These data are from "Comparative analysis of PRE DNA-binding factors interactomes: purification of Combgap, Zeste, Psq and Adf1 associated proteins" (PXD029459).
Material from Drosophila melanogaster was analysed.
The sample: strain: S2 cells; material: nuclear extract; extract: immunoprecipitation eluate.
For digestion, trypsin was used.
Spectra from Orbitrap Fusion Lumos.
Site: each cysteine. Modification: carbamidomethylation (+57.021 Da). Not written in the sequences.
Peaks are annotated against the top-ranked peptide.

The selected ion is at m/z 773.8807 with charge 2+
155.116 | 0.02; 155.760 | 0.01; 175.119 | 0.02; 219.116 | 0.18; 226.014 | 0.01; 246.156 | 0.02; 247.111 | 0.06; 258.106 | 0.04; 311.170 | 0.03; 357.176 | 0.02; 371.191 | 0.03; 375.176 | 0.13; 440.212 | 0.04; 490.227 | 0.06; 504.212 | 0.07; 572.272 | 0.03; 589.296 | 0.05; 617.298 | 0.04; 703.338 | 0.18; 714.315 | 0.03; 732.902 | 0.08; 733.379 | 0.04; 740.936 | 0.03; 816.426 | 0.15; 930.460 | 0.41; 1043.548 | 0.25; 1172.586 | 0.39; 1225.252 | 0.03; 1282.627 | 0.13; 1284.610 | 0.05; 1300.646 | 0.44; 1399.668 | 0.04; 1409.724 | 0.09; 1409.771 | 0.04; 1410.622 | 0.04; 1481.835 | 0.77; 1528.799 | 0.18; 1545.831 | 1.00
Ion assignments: {"175.119": "y1", "219.116": "a2", "246.156": "y2", "247.111": "b2", "311.170": "b3-CH4SO", "357.176": "VQE internal", "371.191": "QEL internal", "375.176": "b3", "440.212": "b4-CH4SO", "490.227": "y4", "504.212": "b4", "572.272": "y5-NH3", "589.296": "y5", "617.298": "b5", "703.338": "y6", "714.315": "b6-NH3", "816.426": "y7", "930.460": "y8", "1043.548": "y9", "1172.586": "y10", "1282.627": "y11-H2O", "1300.646": "y11"}
Peptide call: M(ox)VQELNINVDEAR
Est. probability: 0.99
Mods: oxidation on M1
Monoisotopic mass: 1545.7457 Da
Share of listed intensity explained: 53%
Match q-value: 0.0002
Protein: Protein phosphatase 1 regulatory subunit 12B (Mbs, M9NEB2)
Measured neutral mass: 1545.747 Da